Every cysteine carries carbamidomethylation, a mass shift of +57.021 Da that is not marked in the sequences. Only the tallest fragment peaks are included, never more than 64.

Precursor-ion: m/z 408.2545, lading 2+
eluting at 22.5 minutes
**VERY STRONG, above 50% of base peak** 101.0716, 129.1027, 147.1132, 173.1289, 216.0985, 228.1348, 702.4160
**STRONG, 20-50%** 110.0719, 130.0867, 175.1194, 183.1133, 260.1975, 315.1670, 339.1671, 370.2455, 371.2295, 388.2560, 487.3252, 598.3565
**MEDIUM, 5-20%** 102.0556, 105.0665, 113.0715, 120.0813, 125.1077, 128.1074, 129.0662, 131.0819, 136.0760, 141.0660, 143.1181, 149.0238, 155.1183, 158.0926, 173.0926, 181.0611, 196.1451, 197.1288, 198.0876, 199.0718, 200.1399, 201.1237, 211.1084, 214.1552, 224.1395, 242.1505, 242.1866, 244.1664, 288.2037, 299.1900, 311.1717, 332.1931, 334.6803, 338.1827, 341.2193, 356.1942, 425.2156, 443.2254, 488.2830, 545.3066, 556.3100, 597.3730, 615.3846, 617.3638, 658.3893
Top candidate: LSQVQLK (0.99)
Modifications: none; Formula: C36H66N10O11; Calculated mass: 814.4913 Da; Explained intensity: 56%; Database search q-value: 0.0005; Specificity: one end was not made by the enzyme; Residues whose order the peaks leave open: none
Peak labels: 147.1132: y1, 260.1975: y2, 388.2560: y3, 487.3252: y4, 244.1664: y4^2, 615.3846: y5, 702.4160: y6, 201.1237: b2, 556.3100: b5, 129.1027: y1-H2O, 130.0867: y1-NH3, 242.1866: y2-H2O, 370.2455: y3-H2O, 371.2295: y3-NH3, 598.3565: y5-NH3, 183.1133: b2-H2O, 311.1717: b3-H2O, 173.1289: a2, 315.1670: SQV internal, 341.2193: VQL internal, 356.1942: QVQ internal, 443.2254: SQVQ internal, 101.0716: imm. Q

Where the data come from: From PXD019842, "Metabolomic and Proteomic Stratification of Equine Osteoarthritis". Biological source: Equus caballus. Recorded for this sample: material: synovial fluid; extract: native (no depletion). The digesting enzyme was trypsin. Measurements were performed with Q Exactive as the instrument.